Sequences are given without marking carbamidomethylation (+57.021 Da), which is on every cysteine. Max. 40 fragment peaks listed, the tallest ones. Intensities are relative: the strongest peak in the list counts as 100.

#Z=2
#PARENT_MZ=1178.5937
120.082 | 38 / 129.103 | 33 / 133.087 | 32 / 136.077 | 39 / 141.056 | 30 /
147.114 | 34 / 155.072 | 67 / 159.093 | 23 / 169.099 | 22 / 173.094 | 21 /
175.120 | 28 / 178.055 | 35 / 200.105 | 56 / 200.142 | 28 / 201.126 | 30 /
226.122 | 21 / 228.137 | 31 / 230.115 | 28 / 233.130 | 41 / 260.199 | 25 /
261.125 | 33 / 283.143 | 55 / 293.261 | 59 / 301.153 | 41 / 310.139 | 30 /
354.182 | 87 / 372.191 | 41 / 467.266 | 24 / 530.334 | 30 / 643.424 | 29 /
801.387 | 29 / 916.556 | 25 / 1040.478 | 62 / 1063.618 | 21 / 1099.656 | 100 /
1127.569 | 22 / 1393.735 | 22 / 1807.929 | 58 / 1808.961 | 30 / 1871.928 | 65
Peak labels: 354.182 is b4-H2O | 1871.928 is y17 | 1807.929 is y17-CH4SO | 200.105 is b2 | 283.143 is b3-H2O | 233.130 is int. PY-CO | 301.153 is b3 | 372.191 is b4 | 136.077 is imm(Y) | 120.082 is imm(F) | 147.114 is y1 | 129.103 is y1-H2O | 261.125 is int. PY | 530.334 is y5 | 643.424 is y6 | 230.115 is int. QT | 260.199 is y2 | 916.556 is y9 | 467.266 is b5-H2O | 1393.735 is y13 | 173.094 is int. TA | 1063.618 is y10
Peptide call: AQTALPYAM[+15.9949]NSEFSSVLAAQLK (prob. 0.99)
Formula: C104H166N26O34S
Mass error: -2.2 ppm
Intensity explained: 55%
Bond coverage: 11 of 21
Protein: Vesicle-associated membrane protein 7 (VAMP7, P51809)
Protein positions: 94-115
Protein's organism: Homo sapiens
Precursor neutral mass: 2355.173 Da

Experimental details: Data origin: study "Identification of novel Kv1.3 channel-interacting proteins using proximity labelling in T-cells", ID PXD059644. In terms of species, the sample is from Homo sapiens. Conditions of this sample: strain: Jurkat clone E6-1; material: cells; medium: RPMI-1640 with 10% FBS. For digestion, trypsin was used. Data acquired on Q Exactive. The peak lists were processed by MaxQuant, which moves fragments of known charge to their 1+ m/z.